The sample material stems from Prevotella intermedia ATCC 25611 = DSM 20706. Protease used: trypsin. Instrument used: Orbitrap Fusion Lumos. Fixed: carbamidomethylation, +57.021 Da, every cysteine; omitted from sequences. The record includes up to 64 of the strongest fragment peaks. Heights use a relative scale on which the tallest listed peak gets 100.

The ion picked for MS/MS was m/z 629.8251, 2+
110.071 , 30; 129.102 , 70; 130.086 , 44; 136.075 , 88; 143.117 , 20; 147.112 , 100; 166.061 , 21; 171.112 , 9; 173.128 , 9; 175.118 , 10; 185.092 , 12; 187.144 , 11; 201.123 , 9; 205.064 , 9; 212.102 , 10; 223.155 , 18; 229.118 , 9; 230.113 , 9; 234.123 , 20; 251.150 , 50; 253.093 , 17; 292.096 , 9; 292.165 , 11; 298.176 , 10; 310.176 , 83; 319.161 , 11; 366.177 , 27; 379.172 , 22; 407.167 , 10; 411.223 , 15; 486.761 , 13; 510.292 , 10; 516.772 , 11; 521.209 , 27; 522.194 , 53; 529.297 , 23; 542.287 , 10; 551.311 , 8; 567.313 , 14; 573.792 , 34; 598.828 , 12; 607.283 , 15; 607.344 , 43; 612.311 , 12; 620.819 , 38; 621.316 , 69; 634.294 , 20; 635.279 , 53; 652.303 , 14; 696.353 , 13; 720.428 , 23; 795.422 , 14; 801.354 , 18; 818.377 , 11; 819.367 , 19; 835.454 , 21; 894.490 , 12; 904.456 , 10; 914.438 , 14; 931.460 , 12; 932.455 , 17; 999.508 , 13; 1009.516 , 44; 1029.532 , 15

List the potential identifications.
QTGHDLPSLYK [0.99]

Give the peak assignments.
147.112 y1+, 310.176 y2+, 510.292 y4+, 607.344 y5+, 720.428 y6+, 835.454 y7+, 486.761 y8++, 1029.532 y9+, 230.113 b2+, 652.303 b6+, 129.102 y1-H2O+, 130.086 y1-NH3+, 292.165 y2-H2O+, 212.102 b2-H2O+, 407.167 b4-NH3+, 521.209 b5-H2O+, 522.194 b5-NH3+, 634.294 b6-H2O+, 635.279 b6-NH3+, 366.177 b7-H2O++, 818.377 b8-H2O+, 819.367 b8-NH3+, 931.460 b9-H2O+, 620.819 p-H2O++, 621.316 p-NH3++, 173.128 int. SL-CO, 185.092 int. PS, 201.123 int. SL, 229.118 int. DL, 253.093 int. HD, 298.176 int. LPS, 110.071 Imm-H, 136.075 Imm-Y
Likely interfering peptide: LHDVVEGVTYK, charge 2, m/z 630.33; its peaks: 251.150 b2+, 411.223 y3+, 567.313 y5+, 696.353 y6+, 795.422 y7+, 894.490 y8+, 1009.516 y9+